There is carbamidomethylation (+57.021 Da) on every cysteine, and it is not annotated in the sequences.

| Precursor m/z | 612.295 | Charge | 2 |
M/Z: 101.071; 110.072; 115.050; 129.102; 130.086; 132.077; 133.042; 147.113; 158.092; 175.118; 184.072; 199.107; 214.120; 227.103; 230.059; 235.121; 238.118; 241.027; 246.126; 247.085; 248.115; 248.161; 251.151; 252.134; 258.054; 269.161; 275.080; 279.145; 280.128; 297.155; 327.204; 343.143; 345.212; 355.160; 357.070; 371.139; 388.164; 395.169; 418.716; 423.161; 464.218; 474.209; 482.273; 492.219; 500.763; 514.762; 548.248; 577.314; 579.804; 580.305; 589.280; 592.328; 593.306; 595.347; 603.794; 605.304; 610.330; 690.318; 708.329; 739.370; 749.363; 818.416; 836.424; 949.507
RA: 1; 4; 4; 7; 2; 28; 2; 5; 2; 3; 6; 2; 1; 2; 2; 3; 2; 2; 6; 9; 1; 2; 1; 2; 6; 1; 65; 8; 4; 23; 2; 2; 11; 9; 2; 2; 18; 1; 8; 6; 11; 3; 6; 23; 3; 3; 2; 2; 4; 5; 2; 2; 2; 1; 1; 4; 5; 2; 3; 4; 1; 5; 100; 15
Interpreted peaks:
147.113 → y(1)
248.161 → y(2)
345.212 → y(3)
482.273 → y(4)
610.330 → y(5)
739.370 → y(6)
836.424 → y(7)
418.716 → y(7)²⁺
949.507 → y(8)
275.080 → b(2)
388.164 → b(3)
129.102 → y(1)-H2O
130.086 → y(1)-NH3
327.204 → y(3)-H2O
593.306 → y(5)-NH3
297.155 → y(5)-NH3²⁺
818.416 → y(7)-H2O
258.054 → b(2)-NH3
371.139 → b(3)-NH3
247.085 → a(2)
199.107 → internal PT
227.103 → internal PE
235.121 → internal HP
355.160 → internal PEQ
395.169 → internal EQH
492.219 → internal PEQH
690.318 → internal PEQHPT
101.071 → Imm-Q
110.072 → Imm-H
133.042 → Imm-C(cam)
Proposed peptide: NCIPEQHPTK
Estimated probability: 0.99
Lower-ranked matches: none
Modified residues: only the fixed ones
Calculated monoisotopic mass: 1222.5765 Da
Matched intensity: 73%
Cleavages seen: 8 of 9
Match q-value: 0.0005
Source protein: Sucrase-isomaltase, intestinal (Sis, F8VQM5)
Neutral mass: 1222.575 Da
Peptide ends: one end was not made by the enzyme

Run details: Origin (species): Mus musculus. Recorded for this sample: genotype: wild type; material: intestine; extract: integral membrane fraction (carbonate-extracted); time: adult. The sample was digested using trypsin.